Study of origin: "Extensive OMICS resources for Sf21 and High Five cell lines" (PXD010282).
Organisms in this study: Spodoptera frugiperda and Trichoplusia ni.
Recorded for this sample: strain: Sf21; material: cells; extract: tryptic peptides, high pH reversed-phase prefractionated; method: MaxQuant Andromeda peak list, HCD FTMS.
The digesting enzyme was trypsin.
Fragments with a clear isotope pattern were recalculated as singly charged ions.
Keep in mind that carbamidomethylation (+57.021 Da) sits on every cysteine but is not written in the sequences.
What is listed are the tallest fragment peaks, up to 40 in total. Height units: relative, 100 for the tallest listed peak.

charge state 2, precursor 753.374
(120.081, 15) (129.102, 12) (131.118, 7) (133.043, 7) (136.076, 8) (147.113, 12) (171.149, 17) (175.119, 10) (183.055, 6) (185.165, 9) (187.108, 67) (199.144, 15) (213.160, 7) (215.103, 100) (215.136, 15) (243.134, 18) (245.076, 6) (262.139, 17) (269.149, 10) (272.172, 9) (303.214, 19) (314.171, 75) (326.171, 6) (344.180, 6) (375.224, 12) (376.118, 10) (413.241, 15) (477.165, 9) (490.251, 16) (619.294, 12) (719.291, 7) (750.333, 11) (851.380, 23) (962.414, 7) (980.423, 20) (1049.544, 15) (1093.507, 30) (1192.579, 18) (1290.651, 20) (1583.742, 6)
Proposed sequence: DVVVLETMEDIDK, probability 0.99
PTMs: none
Molecular formula: C64H108N14O25S
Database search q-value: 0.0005
Neutral mass: 1504.733 Da
Labelled peaks:
(120.081, 15) [?] (129.102, 12) [y1-H2O] (131.118, 7) [?] (133.043, 7) [?] (136.076, 8) [?] (147.113, 12) [y1] (171.149, 17) [int. VV-CO] (175.119, 10) [?] (183.055, 6) [?] (185.165, 9) [int. VL-CO] (187.108, 67) [a2] (199.144, 15) [int. VV] (213.160, 7) [int. VL] (215.103, 100) [b2] (215.136, 15) [?] (243.134, 18) [int. LE] (245.076, 6) [int. ED] (262.139, 17) [y2] (269.149, 10) [?] (272.172, 9) [?] (303.214, 19) [?] (314.171, 75) [b3] (326.171, 6) [int. LET-H2O] (344.180, 6) [int. LET] (375.224, 12) [y3] (376.118, 10) [int. MED] (413.241, 15) [b4] (477.165, 9) [int. TMED] (490.251, 16) [y4] (619.294, 12) [y5] (719.291, 7) [?] (750.333, 11) [y6] (851.380, 23) [y7] (962.414, 7) [y8-H2O] (980.423, 20) [y8] (1049.544, 15) [?] (1093.507, 30) [y9] (1192.579, 18) [y10] (1290.651, 20) [?] (1583.742, 6) [?]